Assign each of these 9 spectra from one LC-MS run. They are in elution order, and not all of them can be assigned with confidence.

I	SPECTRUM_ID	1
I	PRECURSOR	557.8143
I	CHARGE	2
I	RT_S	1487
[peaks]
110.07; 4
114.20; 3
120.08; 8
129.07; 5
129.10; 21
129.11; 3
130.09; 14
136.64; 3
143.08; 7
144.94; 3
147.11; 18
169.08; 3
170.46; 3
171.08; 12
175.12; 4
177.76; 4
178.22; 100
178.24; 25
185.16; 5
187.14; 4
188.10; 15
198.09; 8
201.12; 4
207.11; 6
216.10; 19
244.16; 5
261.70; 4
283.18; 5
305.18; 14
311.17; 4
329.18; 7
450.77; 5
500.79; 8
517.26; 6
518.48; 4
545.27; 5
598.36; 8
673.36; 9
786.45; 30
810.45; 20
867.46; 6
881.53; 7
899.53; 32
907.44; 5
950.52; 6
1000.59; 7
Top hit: NTLIRPDGTK
Estimated confidence: confident
Other candidates: nothing close
Modifications: none
Measured neutral mass: 1113.614 Da
Residues the ladder does not order: P6-D7
Fragment assignments:
  147.11 y1
  305.18 y3
  517.26 y5
  673.36 y6
  786.45 y7
  899.53 y8
  1000.59 y9
  500.79 y9^2
  216.10 b2
  329.18 b3
  598.36 b5
  810.45 b7
  867.46 b8
  129.10 y1-H2O
  130.09 y1-NH3
  881.53 y8-H2O
  198.09 b2-H2O
  311.17 b3-H2O
  188.10 a2

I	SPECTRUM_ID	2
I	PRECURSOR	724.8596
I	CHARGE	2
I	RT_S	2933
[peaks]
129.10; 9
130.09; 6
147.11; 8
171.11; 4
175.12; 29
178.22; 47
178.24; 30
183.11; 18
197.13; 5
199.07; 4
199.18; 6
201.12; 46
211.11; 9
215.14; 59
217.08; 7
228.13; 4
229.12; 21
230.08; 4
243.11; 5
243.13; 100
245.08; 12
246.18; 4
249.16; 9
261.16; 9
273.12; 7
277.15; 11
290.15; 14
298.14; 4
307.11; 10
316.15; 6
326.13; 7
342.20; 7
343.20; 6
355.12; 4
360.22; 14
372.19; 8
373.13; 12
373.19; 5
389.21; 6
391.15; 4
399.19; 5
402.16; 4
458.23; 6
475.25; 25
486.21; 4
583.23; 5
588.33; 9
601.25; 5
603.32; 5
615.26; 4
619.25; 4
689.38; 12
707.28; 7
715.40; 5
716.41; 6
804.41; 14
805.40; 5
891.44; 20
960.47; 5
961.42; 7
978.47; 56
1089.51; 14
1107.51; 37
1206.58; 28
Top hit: LEVESSDTIDNVK
Estimated confidence: confident
Other candidates: nothing close
Modifications: none
Measured neutral mass: 1447.705 Da
Residues the ladder does not order: L1-E2
Fragment assignments:
  147.11 y1
  246.18 y2
  360.22 y3
  475.25 y4
  588.33 y5
  689.38 y6
  804.41 y7
  891.44 y8
  978.47 y9
  1107.51 y10
  1206.58 y11
  243.13 b2
  342.20 b3
  129.10 y1-H2O
  130.09 y1-NH3
  343.20 y3-NH3
  458.23 y4-NH3
  960.47 y9-H2O
  215.14 a2
  199.07 ES-H2O internal
  201.12 EV-CO internal
  211.11 EV-H2O internal
  217.08 ES internal
  229.12 EV internal
  230.08 DN internal
  298.14 VES-H2O internal
  316.15 VES internal

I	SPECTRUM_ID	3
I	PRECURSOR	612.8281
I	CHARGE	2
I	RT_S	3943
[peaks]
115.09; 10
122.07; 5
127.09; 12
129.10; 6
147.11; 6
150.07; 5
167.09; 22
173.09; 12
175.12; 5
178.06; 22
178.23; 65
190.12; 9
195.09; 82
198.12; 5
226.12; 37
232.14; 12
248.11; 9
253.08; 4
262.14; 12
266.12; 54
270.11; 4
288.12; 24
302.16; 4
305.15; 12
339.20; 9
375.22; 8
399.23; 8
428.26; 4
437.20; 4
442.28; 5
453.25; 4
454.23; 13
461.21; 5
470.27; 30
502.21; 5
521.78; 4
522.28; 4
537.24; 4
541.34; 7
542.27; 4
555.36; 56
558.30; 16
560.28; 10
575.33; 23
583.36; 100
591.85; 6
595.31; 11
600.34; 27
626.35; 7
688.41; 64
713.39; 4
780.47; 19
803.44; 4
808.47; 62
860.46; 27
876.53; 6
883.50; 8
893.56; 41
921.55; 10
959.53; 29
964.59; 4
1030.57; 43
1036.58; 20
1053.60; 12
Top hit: GHAVGDIPGVRF
Estimated confidence: confident
Other candidates: nothing close
Modifications: none
Measured neutral mass: 1223.642 Da
Residues the ladder does not order: G1-H2, P8-F12
Fragment assignments:
  575.33 y5
  688.41 y6
  803.44 y7
  860.46 y8
  959.53 y9
  1030.57 y10
  195.09 b2
  266.12 b3
  537.24 b6
  558.30 y5-NH3
  248.11 b3-H2O
  521.78 b11-NH3^2
  167.09 a2
  522.28 b11-NH3^2 iso1

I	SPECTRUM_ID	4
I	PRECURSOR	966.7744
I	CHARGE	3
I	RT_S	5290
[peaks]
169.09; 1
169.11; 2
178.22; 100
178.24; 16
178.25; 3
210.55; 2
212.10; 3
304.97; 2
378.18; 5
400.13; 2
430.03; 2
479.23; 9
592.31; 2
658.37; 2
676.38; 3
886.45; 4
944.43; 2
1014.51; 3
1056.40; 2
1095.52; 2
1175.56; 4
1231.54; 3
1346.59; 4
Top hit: HTGPGLLSM[Oxidation]ANSGPNTN[Deamidated]GC[Carbamidomethyl]QFFITC[Carbamidomethyl]AK picked at isotope +1
Estimated confidence: probable
Other candidates: nothing close
Modifications: oxidation on M9, deamidation on N17, carbamidomethylation on C19 and carbamidomethylation on C25
Measured neutral mass: 2897.301 Da (M+1 peak)
Residues the ladder does not order: H1-L7, S8-N11, S12-T16, G18-C19, C25-K27
Fragment assignments:
  378.18 y3
  479.23 y4
  592.31 y5
  886.45 y7
  1014.51 y8
  1231.54 y10
  1346.59 y11
  676.38 b7
  1095.52 b11
  658.37 b7-H2O
  212.10 GPG internal

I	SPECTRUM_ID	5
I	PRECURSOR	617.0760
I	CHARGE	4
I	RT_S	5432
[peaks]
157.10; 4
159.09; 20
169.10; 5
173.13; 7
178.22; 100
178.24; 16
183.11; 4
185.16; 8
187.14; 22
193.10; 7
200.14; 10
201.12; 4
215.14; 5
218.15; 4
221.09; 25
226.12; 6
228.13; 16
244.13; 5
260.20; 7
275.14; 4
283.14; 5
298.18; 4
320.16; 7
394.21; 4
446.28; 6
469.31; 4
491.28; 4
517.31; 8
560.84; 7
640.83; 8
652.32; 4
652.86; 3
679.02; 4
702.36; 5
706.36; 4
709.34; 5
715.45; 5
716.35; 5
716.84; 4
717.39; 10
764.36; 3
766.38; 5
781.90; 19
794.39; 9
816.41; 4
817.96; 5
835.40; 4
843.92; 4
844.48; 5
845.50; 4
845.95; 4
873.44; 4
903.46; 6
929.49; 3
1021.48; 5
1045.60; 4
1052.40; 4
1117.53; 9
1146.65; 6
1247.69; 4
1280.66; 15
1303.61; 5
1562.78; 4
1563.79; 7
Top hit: YGVINLDKPANPSS[Formyl]HEVVAWIK
Estimated confidence: possible
Other candidates: YGVINLDKPANPS[Formyl]SHEVVAWIK (possible)
Localization is not certain.
Measured neutral mass: 2464.275 Da
Fragment assignments (best match):
  260.20 y2
  446.28 y3
  517.31 y4
  715.45 y6
  491.28 y8^2
  1280.66 y11
  640.83 y11^2
  1562.78 y14
  781.90 y14^2
  845.95 y15^2
  903.46 y16^2
  221.09 b2
  320.16 b3
  193.10 a2
  283.14 PAN internal
  159.09 imm(W)
  1563.79 y14 iso1

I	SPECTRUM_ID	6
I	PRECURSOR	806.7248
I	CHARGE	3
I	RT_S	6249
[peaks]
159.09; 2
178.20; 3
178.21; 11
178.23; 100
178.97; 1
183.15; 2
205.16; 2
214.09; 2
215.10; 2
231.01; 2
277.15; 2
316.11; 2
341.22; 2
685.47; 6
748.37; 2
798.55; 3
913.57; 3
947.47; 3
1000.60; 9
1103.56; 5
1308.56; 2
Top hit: C[Carbamidomethyl]SEDM[Oxidation]LSGASSYISDLPISLKK picked at isotope +1
Estimated confidence: possible
Other candidates: nothing close
Measured neutral mass: 2417.153 Da (M+1 peak)
Fragment assignments:
  685.47 y6
  798.55 y7
  913.57 y8
  1000.60 y9

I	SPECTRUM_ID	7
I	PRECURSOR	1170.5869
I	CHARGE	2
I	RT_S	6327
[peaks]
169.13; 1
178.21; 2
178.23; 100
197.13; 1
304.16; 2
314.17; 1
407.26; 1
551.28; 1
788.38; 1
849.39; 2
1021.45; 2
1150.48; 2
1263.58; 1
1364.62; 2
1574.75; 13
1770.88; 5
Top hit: TELGPAPVPLTIEGDTLSEDER picked at isotope +1
Estimated confidence: probable
Other candidates: nothing close
Modifications: none
Measured neutral mass: 2339.159 Da (M+1 peak)
Residues the ladder does not order: T1-A6, P7-V8, P9-L10, G14-D15, T16-D20, E21-R22
Fragment assignments:
  304.16 y2
  849.39 y7
  1021.45 y9
  1150.48 y10
  1263.58 y11
  1364.62 y12
  1574.75 y14
  1770.88 y16
  551.28 b6-H2O

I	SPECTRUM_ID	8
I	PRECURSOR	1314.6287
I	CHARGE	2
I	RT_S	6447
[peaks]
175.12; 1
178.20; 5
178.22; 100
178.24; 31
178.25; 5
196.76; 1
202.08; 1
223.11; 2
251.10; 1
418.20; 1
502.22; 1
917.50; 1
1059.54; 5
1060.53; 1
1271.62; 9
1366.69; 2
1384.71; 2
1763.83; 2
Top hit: SYSNIPTTSYELPDGQTLEIGADR picked at isotope +1
Estimated confidence: probable
Other candidates: nothing close
Modifications: none
Measured neutral mass: 2627.243 Da (M+1 peak)
Residues the ladder does not order: S1-Y2, S3-T8, S9-E11, P13-D14, G15-I20, G21-D23
Fragment assignments:
  175.12 y1
  418.20 y4
  1059.54 y10
  1271.62 y12
  1384.71 y13
  1763.83 y16
  251.10 b2
  1366.69 y13-H2O
  223.11 a2

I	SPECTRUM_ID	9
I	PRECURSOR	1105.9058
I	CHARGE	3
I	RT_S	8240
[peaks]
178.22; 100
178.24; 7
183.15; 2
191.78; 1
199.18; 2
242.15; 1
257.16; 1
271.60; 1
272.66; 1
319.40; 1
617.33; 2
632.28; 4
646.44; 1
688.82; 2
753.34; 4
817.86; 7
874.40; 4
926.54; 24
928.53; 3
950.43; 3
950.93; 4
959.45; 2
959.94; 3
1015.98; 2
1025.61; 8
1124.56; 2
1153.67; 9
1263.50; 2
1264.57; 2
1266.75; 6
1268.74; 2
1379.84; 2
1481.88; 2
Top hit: GGM[Oxidation]VHPHTSVEDLEELSTLLQVPLVAGTVNR picked at isotope +1
Estimated confidence: probable
Other candidates: nothing close
Modifications: oxidation on M3
Source protein: Eukaryotic translation initiation factor 6-2 (EIF6-2, Q9M060)
Organism: Arabidopsis thaliana
Measured neutral mass: 3314.696 Da (M+1 peak)
Residues the ladder does not order: G1-D12, S17-T18, P23-V25, A26-R31
Fragment assignments:
  617.33 y6
  926.54 y9
  1025.61 y10
  1153.67 y11
  1266.75 y12
  1379.84 y13
  632.28 b12^2
  688.82 b13^2
  753.34 b14^2
  817.86 b15^2
  874.40 b16^2
  959.45 b18-H2O^2
  1015.98 b19-H2O^2

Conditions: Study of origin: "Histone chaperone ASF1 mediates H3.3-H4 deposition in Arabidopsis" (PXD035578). The material is from Arabidopsis thaliana. The study asks whether the Arabidopsis histone chaperone ASF1 works with the HIRA (H3.3) or CAF-1 (H3.1) deposition pathway. Immunoprecipitation-mass spectrometry of tagged ASF1A and ASF1B from inflorescences identified interacting proteins, alongside genetic, chromatin and transcriptomic analyses of asf1 mutants. Conditions of this sample: strain: Col-0; method: IP-MS, 140 min gradient, Orbitrap. Proteins were digested with trypsin. The peptide ions were fragmented by HCD.